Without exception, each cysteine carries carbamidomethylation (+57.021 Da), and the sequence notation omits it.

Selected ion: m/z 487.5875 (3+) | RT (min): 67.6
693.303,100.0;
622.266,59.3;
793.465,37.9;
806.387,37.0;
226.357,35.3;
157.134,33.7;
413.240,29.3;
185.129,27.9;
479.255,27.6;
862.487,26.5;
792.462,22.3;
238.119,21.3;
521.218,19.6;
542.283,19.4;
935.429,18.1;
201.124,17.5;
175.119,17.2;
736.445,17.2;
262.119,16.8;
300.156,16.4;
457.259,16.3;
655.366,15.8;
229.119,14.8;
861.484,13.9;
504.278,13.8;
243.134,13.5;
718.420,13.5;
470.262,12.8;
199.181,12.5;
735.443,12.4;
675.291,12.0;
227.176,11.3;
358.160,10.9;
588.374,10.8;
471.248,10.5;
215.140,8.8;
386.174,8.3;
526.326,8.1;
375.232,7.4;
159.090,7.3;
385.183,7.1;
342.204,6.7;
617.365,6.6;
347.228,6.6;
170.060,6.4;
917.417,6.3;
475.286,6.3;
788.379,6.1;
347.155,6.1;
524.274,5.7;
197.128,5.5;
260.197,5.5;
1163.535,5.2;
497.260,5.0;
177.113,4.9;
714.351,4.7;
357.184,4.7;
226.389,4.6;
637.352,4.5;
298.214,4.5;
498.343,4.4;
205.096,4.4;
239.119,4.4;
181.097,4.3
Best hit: LADIIHHWNAN(deam)R - 0.70; or LADIIHHWN(deam)ANR - 0.20
The site of the modification is ambiguous.
Source protein: Afadin (AFDN, P55196) | Residues: 13-24 | Observed mass: 1459.741 Da
Peak assignments (top candidate): [(157.134, "a2"), (413.240, "b4"), (185.129, "b2"), (238.119, "y4 2+"), (542.283, "b9-NH3 2+"), (935.429, "y7"), (175.119, "y1"), (300.156, "b3"), (526.326, "b5"), (159.090, "immonium W"), (342.204, "internal DII"), (181.097, "y3 2+")]

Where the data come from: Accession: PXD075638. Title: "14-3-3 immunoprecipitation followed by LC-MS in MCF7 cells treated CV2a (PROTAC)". Source organism: Homo sapiens. Conditions of this sample: strain: MCF7; material: cells; extract: pan-14-3-3 immunoprecipitation. Digestion: trypsin. Fragmentation by HCD; spectra measured on Orbitrap Exploris 480.